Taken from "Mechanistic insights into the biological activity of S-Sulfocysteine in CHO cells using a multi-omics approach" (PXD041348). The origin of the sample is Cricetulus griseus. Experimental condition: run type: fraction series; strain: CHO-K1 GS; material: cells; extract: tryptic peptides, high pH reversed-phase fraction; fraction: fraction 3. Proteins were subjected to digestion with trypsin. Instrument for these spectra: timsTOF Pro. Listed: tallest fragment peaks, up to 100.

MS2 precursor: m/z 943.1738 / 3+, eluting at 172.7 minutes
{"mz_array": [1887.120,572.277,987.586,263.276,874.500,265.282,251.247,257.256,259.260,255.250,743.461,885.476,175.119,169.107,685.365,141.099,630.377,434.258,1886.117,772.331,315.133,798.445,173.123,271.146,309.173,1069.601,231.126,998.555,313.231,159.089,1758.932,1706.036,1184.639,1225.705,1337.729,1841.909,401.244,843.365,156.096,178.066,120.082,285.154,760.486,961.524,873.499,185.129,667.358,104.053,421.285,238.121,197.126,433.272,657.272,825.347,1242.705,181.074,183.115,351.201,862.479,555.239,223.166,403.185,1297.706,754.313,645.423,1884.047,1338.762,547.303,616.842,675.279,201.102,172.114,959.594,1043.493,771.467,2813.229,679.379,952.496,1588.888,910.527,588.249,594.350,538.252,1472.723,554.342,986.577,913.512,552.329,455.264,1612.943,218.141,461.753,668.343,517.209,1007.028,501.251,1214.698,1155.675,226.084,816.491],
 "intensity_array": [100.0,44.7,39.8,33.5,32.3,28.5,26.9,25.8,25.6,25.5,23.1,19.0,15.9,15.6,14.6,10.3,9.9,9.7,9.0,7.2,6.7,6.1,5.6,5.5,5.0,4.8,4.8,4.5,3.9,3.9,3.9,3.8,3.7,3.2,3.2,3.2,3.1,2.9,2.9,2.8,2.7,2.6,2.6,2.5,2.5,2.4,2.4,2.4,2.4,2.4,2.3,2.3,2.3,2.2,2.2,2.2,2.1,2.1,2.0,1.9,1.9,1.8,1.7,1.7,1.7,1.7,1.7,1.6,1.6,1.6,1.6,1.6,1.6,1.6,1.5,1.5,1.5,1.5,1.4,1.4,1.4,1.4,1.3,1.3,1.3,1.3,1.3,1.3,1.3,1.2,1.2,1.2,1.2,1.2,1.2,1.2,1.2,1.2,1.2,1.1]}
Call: [TMTpro]-EPVLMLPASLC[Carbamidomethyl]QDALSLLPGQDR (almost certain, 99%)
Mods: a TMTpro tag on the N-terminus and carbamidomethylation on C11 | Monoisotopic mass: 2826.4944 Da | Order taken from the database: P2-V3, P7-A8, C11-Q12, P19-D22
Ions assigned:
104.053 → Imm-M
175.119 → y1
434.258 → b1
517.209 → int LC[Carbamidomethyl]QD
572.277 → y5
630.377 → b3
667.358 → y6-H2O
668.343 → y6-NH3
685.365 → y6
743.461 → b4
798.445 → y7
874.500 → b5
885.476 → y8
959.594 → a6
987.586 → b6
998.555 → y9
1069.601 → y10
1155.675 → b8
1184.639 → y11
1242.705 → b9
1472.723 → y13